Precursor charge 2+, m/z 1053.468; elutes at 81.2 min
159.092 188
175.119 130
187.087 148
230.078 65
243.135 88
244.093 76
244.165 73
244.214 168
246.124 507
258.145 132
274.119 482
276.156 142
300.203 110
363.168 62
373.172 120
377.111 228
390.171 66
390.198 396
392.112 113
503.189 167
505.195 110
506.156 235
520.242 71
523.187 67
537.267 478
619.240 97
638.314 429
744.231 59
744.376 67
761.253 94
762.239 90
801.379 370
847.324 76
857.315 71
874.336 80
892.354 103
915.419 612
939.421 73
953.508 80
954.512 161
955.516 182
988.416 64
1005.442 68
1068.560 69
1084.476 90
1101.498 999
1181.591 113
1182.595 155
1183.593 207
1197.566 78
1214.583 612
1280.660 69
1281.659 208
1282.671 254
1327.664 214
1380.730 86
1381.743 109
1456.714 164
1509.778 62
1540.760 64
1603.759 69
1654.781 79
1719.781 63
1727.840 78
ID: SWNDM[Oxidation]ELLWNYTFNEK
Reliability: 0.99
Other possibilities: none
Modifications: oxidation on M5
Formula: C96H132N22O30S
Calculated mass: 2104.9200 Da
Bond coverage: 12 of 15
Observed mass: 2104.921 Da
Peak assignments: 159.092 = imm. W | 230.078 = ND internal | 243.135 = EL internal | 244.093 = NE internal | 246.124 = a2 | 258.145 = y2-H2O | 274.119 = b2 | 276.156 = y2 | 363.168 = TFN internal | 373.172 = y3-NH3 | 377.111 = NDM[Oxidation] internal | 390.171 = M[Oxidation]EL internal | 390.198 = y3 | 392.112 = DM[Oxidation]E internal | 503.189 = b4 | 505.195 = DM[Oxidation]EL internal | 506.156 = NDM[Oxidation]E internal | 520.242 = y4-NH3 | 537.267 = y4 | 638.314 = y5 | 761.253 = b6-H2O | 762.239 = b6-NH3 | 801.379 = y6 | 874.336 = b7-H2O | 892.354 = b7 | 915.419 = y7 | 988.416 = b8-NH3 | 1005.442 = b8 | 1084.476 = y8-NH3 | 1101.498 = y8 | 1197.566 = y9-NH3 | 1214.583 = y9 | 1327.664 = y10 | 1456.714 = y11 | 1603.759 = y12 | 1654.781 = y13-CH4SO

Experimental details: The sample was taken from Entamoeba histolytica HM-1:IMSS. The proteins underwent trypsin digestion. The mass spectrometer used for acquisition was Orbitrap Fusion Lumos.